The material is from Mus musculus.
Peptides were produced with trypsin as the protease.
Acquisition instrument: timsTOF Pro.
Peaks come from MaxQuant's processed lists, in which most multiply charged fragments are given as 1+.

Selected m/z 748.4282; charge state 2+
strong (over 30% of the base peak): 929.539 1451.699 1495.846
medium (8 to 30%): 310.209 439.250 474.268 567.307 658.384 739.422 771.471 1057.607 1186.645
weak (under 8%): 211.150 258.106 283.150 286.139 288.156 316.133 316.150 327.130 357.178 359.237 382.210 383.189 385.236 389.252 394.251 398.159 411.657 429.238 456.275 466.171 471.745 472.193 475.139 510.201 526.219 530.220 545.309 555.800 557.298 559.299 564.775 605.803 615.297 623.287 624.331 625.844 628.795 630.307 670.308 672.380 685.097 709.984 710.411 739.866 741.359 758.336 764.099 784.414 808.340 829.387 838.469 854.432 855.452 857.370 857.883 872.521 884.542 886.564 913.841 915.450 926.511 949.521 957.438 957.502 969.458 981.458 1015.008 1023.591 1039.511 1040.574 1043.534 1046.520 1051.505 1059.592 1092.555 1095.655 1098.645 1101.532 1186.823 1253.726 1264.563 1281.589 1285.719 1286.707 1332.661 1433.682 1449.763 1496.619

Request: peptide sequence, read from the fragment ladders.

Charge 2+ and m/z 748.4282 put the neutral mass of the precursor at 1494.842 Da.

The y series goes from the C-terminus, and its starting value is water plus a proton (19.018):
y ion 359.237: +340.219 = an unassigned stretch
y ion 474.268: +115.031 = D
y ion 545.309: +71.041 = A
y ion 658.384: +113.075 = L/I
y ion 771.471: +113.087 = L/I
y ion 872.521: +101.050 = T
y ion 929.539: +57.018 = G
y ion 1057.607: +128.068 = Q
y ion 1186.645: +129.038 = E
y ion 1285.719: +99.074 = V
Beyond the last y ion, up to the whole peptide (MH+): 210.13 = maybe L/I + P; order not shown

b-ion series, N-terminus onward, starting at 1.007 (a proton):
b ion 310.209: +309.202 = an unassigned stretch
b ion 439.250: +129.041 = E
b ion 567.307: +128.057 = Q
b ion 624.331: +57.024 = G
b ion 838.469: +214.138 = maybe L/I + T; order not shown

These singly charged ions give only part of the sequence: [210.13]VEQGTLLAD[340.219]. Each L may be isoleucine.

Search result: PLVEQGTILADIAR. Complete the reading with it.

Gap 210.13 -> PL (210.137)
Gap 340.219 -> IAR (340.222)
Total: 1494.841 Da calculated, 1494.842 Da from the precursor.

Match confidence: secure
Fragment annotation: 1495.846 -> precursor, 929.539 -> y9, 1186.645 -> y11, 658.384 -> y6, 1057.607 -> y10, 439.250 -> b4, 739.422 -> precursor-H2O 2+, 310.209 -> b3, 567.307 -> b5, 474.268 -> y4, 771.471 -> y7, 1285.719 -> y12, 872.521 -> y8, 545.309 -> y5, 838.469 -> b8, 624.331 -> b6, 1040.574 -> y10-NH3, 359.237 -> y3, 456.275 -> y9-H2O 2+, 357.178 -> int. VEQ